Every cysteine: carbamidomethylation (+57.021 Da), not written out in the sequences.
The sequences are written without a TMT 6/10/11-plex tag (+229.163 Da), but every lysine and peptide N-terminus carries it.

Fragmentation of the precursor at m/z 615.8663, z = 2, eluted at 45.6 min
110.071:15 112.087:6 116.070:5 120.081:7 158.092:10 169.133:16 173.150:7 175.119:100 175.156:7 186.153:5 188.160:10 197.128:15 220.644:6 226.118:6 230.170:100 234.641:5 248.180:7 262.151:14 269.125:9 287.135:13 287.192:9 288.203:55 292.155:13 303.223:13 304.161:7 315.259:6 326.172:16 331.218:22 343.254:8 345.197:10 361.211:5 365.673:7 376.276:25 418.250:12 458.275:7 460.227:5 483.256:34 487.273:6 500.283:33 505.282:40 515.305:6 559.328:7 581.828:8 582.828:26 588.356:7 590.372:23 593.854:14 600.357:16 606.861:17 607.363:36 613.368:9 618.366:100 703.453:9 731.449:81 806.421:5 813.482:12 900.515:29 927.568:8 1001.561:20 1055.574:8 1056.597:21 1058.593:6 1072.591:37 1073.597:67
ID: TSSIIPVER
Est. probability: 0.99
Mods: only the fixed ones
Formula: C51[13C]4H96N13[15N]O17
Monoisotopic mass: 1229.7182 Da
Precursor mass error: -0.2 ppm
Share of listed intensity explained: 59%
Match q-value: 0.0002
Observed mass: 1229.718 Da
Interpreted peaks:
110.071 15 unassigned
112.087 6 immonium R-NH3
116.070 5 unassigned
120.081 7 unassigned
158.092 10 y1-NH3
169.133 16 internal PV-CO
173.150 7 unassigned
175.119 100 y1
175.156 7 unassigned
186.153 5 unassigned
188.160 10 unassigned
197.128 15 internal PV
220.644 6 unassigned
226.118 6 unassigned
230.170 100 cleaved tag
234.641 5 unassigned
248.180 7 unassigned
262.151 14 unassigned
269.125 9 unassigned
287.135 13 y2-NH3
287.192 9 unassigned
288.203 55 unassigned
292.155 13 unassigned
303.223 13 a1
304.161 7 y2
315.259 6 unassigned
326.172 16 internal PVE
331.218 22 b1
343.254 8 unassigned
345.197 10 unassigned
361.211 5 unassigned
365.673 7 unassigned
376.276 25 unassigned
418.250 12 b2
458.275 7 unassigned
460.227 5 unassigned
483.256 34 y4-NH3
487.273 6 b3-H2O
500.283 33 y4
505.282 40 b3
515.305 6 unassigned
559.328 7 unassigned
581.828 8 unassigned
582.828 26 unassigned
588.356 7 unassigned
590.372 23 a4
593.854 14 unassigned
600.357 16 b4-H2O
606.861 17 parent-H2O 2+
607.363 36 unassigned
613.368 9 y5
618.366 100 b4
703.453 9 a5
731.449 81 b5
806.421 5 unassigned
813.482 12 y7
900.515 29 y8
927.568 8 b7
1001.561 20 unassigned
1055.574 8 unassigned
1056.597 21 unassigned
1058.593 6 unassigned
1072.591 37 unassigned
1073.597 67 unassigned

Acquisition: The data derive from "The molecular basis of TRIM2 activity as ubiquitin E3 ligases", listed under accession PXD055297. Organisms in this study: Homo sapiens and Mus musculus. The sample: method: TMT isobaric labelling, high pH reversed-phase fractionation, nanoLC-MS/MS DDA; fraction: fraction 10. The protein sample was treated with trypsin for digestion. Ions fragmented via HCD.